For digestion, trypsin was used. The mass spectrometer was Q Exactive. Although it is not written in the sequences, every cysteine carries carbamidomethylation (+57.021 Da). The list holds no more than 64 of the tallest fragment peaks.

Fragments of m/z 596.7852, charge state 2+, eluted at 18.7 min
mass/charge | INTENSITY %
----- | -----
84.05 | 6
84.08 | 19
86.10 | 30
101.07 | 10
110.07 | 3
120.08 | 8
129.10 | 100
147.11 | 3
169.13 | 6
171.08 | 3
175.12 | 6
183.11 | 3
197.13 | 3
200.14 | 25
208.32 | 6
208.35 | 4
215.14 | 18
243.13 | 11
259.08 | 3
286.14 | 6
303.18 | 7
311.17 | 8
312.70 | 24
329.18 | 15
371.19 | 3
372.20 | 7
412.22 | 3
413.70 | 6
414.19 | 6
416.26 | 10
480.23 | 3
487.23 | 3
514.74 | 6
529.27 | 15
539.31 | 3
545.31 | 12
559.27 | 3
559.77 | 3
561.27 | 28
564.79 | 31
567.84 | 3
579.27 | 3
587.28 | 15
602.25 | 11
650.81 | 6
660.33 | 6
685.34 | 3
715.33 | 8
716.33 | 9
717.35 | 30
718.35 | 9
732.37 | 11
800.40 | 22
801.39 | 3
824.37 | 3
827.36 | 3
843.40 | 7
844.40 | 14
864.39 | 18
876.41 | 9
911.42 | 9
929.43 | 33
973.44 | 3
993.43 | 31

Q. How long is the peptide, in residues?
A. 11 residues in total.

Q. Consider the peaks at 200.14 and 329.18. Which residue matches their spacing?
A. Observed 129.04, residue mass 129.04, matched to glutamate (E).

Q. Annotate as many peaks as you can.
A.
m/z 303.18: y3
m/z 416.26: y4
m/z 545.31: y5
m/z 660.33: y6
m/z 717.35: y7
m/z 864.39: y8
m/z 993.43: y9
m/z 561.27: y10^2
m/z 200.14: b2
m/z 329.18: b3
m/z 800.40: y8-CH4SO
m/z 929.43: y9-CH4SO
m/z 529.27: y10-CH4SO^2
m/z 183.11: b2-NH3
m/z 311.17: b3-H2O
m/z 412.22: b4-CH4SO
m/z 564.79: p-CH4SO^2
m/z 84.05: imm. E-H2O
m/z 84.08: imm. K-NH3
m/z 86.10: imm. L/I

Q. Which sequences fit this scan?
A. AKEM(ox)GDELGRA
Reliability: high, 99%
Other possibilities: none in contention